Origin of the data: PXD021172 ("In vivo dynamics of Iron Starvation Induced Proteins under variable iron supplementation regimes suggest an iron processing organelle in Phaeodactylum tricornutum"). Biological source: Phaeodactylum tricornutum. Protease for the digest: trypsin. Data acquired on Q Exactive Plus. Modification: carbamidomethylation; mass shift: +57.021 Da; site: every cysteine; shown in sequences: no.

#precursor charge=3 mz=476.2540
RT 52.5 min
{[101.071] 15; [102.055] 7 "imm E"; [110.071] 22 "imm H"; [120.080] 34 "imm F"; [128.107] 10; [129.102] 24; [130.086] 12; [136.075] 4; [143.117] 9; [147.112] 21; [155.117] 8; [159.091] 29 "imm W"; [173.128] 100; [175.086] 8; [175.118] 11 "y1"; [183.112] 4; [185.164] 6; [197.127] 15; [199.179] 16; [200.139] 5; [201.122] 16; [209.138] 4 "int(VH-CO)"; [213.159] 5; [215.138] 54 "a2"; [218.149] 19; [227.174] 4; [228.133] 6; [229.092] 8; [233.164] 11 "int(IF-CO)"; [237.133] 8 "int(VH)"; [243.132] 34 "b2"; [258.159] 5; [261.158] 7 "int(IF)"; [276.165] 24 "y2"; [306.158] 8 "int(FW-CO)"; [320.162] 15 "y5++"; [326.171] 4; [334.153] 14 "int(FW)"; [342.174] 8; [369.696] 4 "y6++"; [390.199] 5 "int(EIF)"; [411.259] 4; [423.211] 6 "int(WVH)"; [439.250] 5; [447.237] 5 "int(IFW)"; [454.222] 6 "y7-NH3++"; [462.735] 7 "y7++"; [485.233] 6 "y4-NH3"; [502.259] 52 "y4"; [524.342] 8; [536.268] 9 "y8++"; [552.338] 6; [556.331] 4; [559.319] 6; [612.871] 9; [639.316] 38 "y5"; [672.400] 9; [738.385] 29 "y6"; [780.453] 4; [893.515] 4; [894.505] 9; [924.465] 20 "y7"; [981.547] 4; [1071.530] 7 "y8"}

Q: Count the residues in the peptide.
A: Residues: 11.

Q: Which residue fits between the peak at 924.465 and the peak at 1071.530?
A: The gap is 147.065, which matches phenylalanine (F), residue mass 147.068.

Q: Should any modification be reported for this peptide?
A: Modifications to report: none.

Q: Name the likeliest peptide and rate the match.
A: IEIFWVHPETR (prob. 99%)